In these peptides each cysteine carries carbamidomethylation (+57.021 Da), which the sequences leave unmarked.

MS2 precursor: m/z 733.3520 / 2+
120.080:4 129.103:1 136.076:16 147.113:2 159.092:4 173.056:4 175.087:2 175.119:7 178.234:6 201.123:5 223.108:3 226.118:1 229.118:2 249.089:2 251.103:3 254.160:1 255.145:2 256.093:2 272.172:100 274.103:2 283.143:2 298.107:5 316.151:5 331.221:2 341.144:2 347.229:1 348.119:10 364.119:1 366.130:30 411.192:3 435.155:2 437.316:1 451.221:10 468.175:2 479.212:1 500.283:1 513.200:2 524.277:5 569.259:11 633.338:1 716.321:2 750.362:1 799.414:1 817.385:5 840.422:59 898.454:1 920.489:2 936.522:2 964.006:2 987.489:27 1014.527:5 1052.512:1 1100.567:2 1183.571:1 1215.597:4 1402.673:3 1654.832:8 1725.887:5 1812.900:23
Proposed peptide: YSDIFPQDIDPR
Probability correct: 0.99
Modified residues: none; Theoretical neutral mass: 1464.6885 Da; Explained intensity: 73%; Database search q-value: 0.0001; Protein: Peroxisomal targeting signal 1 receptor (LOC113491735, A0A7E5V8T5); Location: 339-350; Organism: Trichoplusia ni
Peaks accounted for:
mz,ion
120.080,F immonium
136.076,Y immonium
175.119,y1
201.123,DI-28 internal
223.108,a2
226.118,PQ internal
229.118,DI internal
251.103,b2
254.160,y2-18
255.145,y2-17
272.172,y2
316.151,SDI internal
341.144,PQD internal
348.119,b3-18
366.130,b3
451.221,a4
479.212,b4
500.283,y4
569.259,PQDID internal
840.422,y7
987.489,y8
1100.567,y9
1215.597,y10

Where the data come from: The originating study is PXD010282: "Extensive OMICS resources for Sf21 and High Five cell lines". The study's record names Spodoptera frugiperda and Trichoplusia ni. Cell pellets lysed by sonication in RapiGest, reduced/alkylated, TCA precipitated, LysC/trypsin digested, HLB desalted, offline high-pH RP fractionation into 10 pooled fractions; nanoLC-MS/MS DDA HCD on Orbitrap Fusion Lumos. The protein sample was treated with trypsin for digestion. Peaks come from MaxQuant's processed lists, in which most multiply charged fragments are given as 1+.